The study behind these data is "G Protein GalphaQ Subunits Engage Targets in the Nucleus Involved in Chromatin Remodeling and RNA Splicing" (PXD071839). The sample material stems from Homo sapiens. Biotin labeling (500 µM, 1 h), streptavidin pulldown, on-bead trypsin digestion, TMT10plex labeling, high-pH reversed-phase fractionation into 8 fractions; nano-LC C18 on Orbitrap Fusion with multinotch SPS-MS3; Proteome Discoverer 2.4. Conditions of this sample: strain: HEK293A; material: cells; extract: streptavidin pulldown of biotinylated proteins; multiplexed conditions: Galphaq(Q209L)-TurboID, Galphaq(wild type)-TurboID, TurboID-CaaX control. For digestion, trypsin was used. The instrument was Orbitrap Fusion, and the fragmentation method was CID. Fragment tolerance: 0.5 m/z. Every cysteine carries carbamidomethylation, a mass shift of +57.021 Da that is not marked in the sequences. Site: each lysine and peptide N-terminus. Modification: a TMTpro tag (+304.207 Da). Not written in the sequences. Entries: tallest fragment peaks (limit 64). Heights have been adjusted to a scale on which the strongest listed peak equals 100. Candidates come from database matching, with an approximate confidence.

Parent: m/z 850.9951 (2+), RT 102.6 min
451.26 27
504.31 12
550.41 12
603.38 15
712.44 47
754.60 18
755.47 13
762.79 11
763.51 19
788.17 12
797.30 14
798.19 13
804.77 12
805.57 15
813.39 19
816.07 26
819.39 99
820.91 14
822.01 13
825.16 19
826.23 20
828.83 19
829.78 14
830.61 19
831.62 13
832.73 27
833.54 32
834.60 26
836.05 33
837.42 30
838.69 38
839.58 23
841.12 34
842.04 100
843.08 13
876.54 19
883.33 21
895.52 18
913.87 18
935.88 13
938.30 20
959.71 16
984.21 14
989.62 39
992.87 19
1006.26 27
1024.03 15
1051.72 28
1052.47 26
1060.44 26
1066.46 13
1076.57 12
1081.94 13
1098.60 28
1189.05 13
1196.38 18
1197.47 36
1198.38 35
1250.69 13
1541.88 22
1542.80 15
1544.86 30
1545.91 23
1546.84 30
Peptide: AQVCLISSSK [0.99]
Modified residues: only the fixed ones | Elemental formula: C61[13C]14H131N15[15N]4O22S | Theoretical neutral mass: 1699.9788 Da | Precursor mass error: -1.8 ppm | Matched intensity: 25% | Cleavages seen: 7 of 9 | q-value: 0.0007 | Protein match: General transcription factor 3C polypeptide 3 (GTF3C3, Q9Y5Q9) | Position in protein: 571-580 | Taxon: Homo sapiens | Measured neutral mass: 1699.976 Da | Residues whose order the peaks leave open: A1-Q2
Labelled peaks: 842.04 [parent-H2O²⁺], 712.44 [y4], 989.62 [b6], 1197.47 [y8], 1098.60 [y7], 451.26 [y1], 763.51 [b4], 876.54 [b5], 603.38 [b3], 1250.69 [b9], 504.31 [b2], 1076.57 [b7]